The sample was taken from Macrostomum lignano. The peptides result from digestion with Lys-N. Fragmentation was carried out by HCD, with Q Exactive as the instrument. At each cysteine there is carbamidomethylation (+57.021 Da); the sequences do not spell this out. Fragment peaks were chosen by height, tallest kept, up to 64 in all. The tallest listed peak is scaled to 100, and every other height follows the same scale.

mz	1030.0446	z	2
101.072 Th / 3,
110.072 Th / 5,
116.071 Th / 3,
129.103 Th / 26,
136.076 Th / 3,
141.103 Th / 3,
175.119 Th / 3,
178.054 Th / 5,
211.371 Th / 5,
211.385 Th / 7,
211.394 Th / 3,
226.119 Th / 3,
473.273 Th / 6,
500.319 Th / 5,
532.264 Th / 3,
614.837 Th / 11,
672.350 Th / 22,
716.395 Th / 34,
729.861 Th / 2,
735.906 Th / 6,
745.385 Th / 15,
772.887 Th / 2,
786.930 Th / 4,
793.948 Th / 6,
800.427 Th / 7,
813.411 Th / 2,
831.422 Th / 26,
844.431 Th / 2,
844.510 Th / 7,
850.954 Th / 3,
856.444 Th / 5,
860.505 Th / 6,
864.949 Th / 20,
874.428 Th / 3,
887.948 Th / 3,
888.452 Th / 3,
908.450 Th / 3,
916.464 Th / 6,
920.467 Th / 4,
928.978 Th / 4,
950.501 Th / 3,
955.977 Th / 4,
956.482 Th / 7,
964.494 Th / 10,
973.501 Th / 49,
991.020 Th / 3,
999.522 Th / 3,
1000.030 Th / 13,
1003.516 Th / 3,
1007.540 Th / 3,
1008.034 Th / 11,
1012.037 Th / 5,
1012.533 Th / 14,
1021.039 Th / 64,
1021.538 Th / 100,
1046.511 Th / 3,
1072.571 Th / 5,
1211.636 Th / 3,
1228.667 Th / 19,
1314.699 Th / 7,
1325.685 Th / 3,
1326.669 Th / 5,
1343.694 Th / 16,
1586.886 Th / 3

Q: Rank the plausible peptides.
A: KVGSKTDDRVVEREEQAI
Reliability: 0.99

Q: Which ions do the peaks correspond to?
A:
m/z 745.39: y6
m/z 874.43: y7
m/z 973.50: y8
m/z 1072.57: y9
m/z 1228.67: y10
m/z 614.84: y10++
m/z 1343.69: y11
m/z 672.35: y11++
m/z 729.86: y12++
m/z 844.43: y14++
m/z 887.95: y15++
m/z 916.46: y16++
m/z 500.32: b5
m/z 716.40: b7
m/z 831.42: b8
m/z 1314.70: b12
m/z 735.91: b13++
m/z 800.43: b14++
m/z 864.95: b15++
m/z 928.98: b16++
m/z 964.49: b17++
m/z 1211.64: y10-NH3
m/z 1325.69: y11-H2O
m/z 1326.67: y11-NH3
m/z 813.41: b8-H2O
m/z 856.44: b15-NH3++
m/z 920.47: b16-NH3++
m/z 955.98: b17-NH3++
m/z 1021.04: precursor-H2O++
m/z 1021.54: precursor-NH3++
m/z 101.07: Q immonium
m/z 888.45: y15++ iso1
m/z 956.48: b17-NH3++ iso1

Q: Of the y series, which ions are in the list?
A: y6, y7, y8, y9, y10, y11, y12, y14, y15 and y16.